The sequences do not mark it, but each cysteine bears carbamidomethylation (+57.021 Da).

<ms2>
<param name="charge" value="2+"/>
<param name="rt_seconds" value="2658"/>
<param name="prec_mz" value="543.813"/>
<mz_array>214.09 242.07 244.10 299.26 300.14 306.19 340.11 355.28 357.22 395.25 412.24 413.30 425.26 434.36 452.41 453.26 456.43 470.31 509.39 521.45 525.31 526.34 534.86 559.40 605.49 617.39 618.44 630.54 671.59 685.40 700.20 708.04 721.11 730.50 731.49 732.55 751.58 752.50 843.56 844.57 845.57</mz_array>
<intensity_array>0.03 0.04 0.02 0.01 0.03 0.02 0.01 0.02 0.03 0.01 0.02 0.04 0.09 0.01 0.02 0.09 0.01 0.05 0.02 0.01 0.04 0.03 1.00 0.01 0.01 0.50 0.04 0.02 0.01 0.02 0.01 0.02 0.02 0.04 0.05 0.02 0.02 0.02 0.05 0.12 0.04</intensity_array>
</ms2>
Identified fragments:
ion	m/z
y5+	617.39
b4+	470.31
b4-NH3+	453.26
prec-H2O++	534.86
y5+ iso1	618.44
Candidate sequences:
#1 QDLIPYLPK (probable)
Molecular formula: C52H83N11O14
Calculated monoisotopic mass: 1085.6121 Da
Intensity explained: 62%
Backbone bonds with an ion: 1 of 8
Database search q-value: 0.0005
Protein's organism: Bacillus subtilis

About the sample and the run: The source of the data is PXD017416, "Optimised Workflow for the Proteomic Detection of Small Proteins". The sample derives from Bacillus subtilis subsp. subtilis str. 168. Experimental condition: strain: 168 trp+; material: cells (intracellular proteins); extract: Lys-C digest; method: LTQ Orbitrap Elite, CID. The fragments were produced by CID. Fragment masses are of low resolution, good to about 0.5 m/z.